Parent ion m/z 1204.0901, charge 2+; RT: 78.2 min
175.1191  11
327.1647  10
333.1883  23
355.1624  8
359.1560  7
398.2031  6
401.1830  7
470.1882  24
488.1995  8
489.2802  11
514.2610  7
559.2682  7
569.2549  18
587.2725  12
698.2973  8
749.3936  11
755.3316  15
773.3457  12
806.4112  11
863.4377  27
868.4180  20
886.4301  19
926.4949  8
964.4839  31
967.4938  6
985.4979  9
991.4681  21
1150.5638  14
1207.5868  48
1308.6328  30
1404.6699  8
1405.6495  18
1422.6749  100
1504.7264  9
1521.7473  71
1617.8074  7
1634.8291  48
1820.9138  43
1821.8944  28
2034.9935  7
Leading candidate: ESGVDVWLVNTGWTGGPYGVGTR
ID confidence: firm
Alternatives: -
Modified residues: none; Molecular formula: C108H159N29O34; Calculated mass: 2406.1604 Da; Precursor error: +2.2 ppm; Explained intensity: 89%; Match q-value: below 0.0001; From protein: Phosphoenolpyruvate carboxykinase (ATP) (pckA, A0ABY0UZJ8); Position in protein: 420-442; Precursor neutral mass: 2406.166 Da
Interpreted peaks:
175.1191 y1+
333.1883 y3+
355.1624 b4-H2O+
359.1560 int. SGVD
401.1830 int. DVW
470.1882 b5-H2O+
488.1995 b5+
489.2802 y5+
559.2682 a6+
569.2549 b6-H2O+
587.2725 b6+
749.3936 y7+
755.3316 b7-H2O+
773.3457 b7+
806.4112 y8+
863.4377 y9+
868.4180 b8-H2O+
886.4301 b8+
964.4839 y10+
967.4938 b9-H2O+
985.4979 b9+
1150.5638 y11+
1207.5868 y12+
1308.6328 y13+
1404.6699 y14-H2O+
1405.6495 y14-NH3+
1422.6749 y14+
1504.7264 y15-NH3+
1521.7473 y15+
1617.8074 y16-NH3+
1634.8291 y16+
1820.9138 y17+
2034.9935 y19+

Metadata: Material from Maribacter sp. MAR_2009_72 was analysed. Sample details: strain: MAR_2009_72 (DSM 29384); material: cells; medium: HaHa_100V with 0.3 g/L casamino acids; treatment: galactose; dose: 2 g/L; time: harvest at OD600 0.25. Proteolysis was carried out with trypsin. Instrument: Q Exactive HF; fragmentation: HCD.